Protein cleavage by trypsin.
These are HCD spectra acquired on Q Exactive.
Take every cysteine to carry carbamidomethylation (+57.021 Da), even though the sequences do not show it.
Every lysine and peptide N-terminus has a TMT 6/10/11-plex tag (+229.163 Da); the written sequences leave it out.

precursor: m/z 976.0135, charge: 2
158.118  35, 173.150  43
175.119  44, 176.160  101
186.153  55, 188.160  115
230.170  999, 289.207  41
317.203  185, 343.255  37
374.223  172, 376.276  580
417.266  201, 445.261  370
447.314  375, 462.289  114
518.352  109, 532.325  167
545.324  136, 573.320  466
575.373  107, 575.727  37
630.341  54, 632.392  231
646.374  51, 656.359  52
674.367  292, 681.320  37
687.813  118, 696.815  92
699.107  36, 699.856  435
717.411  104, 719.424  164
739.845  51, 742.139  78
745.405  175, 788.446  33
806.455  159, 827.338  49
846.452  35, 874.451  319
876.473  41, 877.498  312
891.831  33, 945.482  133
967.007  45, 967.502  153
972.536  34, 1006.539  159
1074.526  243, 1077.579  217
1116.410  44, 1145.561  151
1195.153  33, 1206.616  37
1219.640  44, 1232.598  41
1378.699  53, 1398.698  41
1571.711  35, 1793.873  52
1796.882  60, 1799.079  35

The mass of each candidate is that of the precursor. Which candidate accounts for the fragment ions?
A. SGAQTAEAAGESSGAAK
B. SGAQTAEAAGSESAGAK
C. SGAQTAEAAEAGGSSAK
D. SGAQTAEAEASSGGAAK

Best fit: D
b and y ions matched in the spectrum: 16 for A, 15 for B, 16 for C and 23 for D.

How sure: 99%
Peak assignments: 230.170 -> tag ion; 376.276 -> y1; 573.320 -> b4; 447.314 -> y2; 445.261 -> b3; 874.451 -> b7; 877.498 -> y8; 674.367 -> b5; 1074.526 -> b9; 632.392 -> y5; 1077.579 -> y10; 417.266 -> a3; 317.203 -> b1; 745.405 -> b6; 374.223 -> b2; 719.424 -> y6; 806.455 -> y7; 1006.539 -> y9; 967.502 -> precursor-NH3++; 1145.561 -> b10; 545.324 -> a4; 945.482 -> b8; 518.352 -> y3; 575.373 -> y4; 717.411 -> a6; 1378.699 -> y13; 656.359 -> b5-H2O; 646.374 -> a5; 967.007 -> precursor-H2O++; 289.207 -> a1; 1232.598 -> b11; 1206.616 -> y11; 846.452 -> a7; 788.446 -> y7-H2O